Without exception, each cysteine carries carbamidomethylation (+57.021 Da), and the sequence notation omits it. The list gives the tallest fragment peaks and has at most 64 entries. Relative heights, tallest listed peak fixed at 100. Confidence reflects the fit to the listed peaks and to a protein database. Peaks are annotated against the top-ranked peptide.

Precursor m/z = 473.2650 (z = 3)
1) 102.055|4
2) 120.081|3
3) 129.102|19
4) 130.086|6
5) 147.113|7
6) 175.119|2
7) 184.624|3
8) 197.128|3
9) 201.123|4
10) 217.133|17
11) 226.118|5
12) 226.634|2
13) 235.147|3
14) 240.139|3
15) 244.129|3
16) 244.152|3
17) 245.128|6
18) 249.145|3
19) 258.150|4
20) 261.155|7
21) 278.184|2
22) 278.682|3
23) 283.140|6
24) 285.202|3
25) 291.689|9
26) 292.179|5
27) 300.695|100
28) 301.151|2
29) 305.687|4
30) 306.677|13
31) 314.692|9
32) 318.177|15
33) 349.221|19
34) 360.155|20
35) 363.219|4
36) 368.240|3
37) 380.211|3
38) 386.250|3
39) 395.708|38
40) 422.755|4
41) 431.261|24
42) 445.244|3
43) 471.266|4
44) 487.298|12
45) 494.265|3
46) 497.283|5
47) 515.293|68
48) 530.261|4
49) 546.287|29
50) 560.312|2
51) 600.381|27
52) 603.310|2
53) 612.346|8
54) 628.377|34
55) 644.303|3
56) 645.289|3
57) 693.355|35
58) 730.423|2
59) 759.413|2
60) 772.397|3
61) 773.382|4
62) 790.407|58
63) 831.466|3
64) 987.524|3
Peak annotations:
- 147.113: y1+
- 261.155: y2+
- 318.177: y3+
- 431.261: y4+
- 546.287: y5+
- 693.355: y6+
- 790.407: y7+
- 395.708: y7++
- 285.202: b2+
- 386.250: b3+
- 515.293: b4+
- 258.150: b4++
- 628.377: b5+
- 314.692: b5++
- 363.219: b6++
- 987.524: b8+
- 494.265: b8++
- 129.102: y1-H2O+
- 130.086: y1-NH3+
- 244.129: y2-NH3+
- 301.151: y3-NH3+
- 772.397: y7-H2O+
- 773.382: y7-NH3+
- 368.240: b3-H2O+
- 184.624: b3-H2O++
- 497.283: b4-H2O+
- 249.145: b4-H2O++
- 305.687: b5-H2O++
- 487.298: a4+
- 600.381: a5+
- 217.133: internal PF-CO
- 245.128: internal PF
- 360.155: internal PFD
- 530.261: internal PFDLG
- 644.303: internal PFDLGN
- 102.055: immonium E
- 120.081: immonium F
Putative IDs:
#1 RKTEIPFDLGNK (confidence 99%)
Modifications: none
Chemical formula: C63H104N18O19
Mass error: +0.5 ppm
Explained intensity: 69%
Cleavages seen: 10 of 11
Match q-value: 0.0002
Protein: Myomesin-3 (MYOM3, Q5VTT5)
Species: Homo sapiens
Measured neutral mass: 1416.773 Da

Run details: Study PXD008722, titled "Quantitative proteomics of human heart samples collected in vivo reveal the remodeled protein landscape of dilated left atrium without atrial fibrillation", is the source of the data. Taxonomy: Homo sapiens. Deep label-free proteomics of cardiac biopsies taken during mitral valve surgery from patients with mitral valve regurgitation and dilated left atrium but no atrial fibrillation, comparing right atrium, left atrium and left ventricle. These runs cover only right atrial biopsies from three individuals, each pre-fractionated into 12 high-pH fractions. Sample details: material: right atrium biopsy; clinical group: mitral valve regurgitation; fraction: 7. Protease: trypsin. MS2 spectra: HCD, acquired on Q Exactive.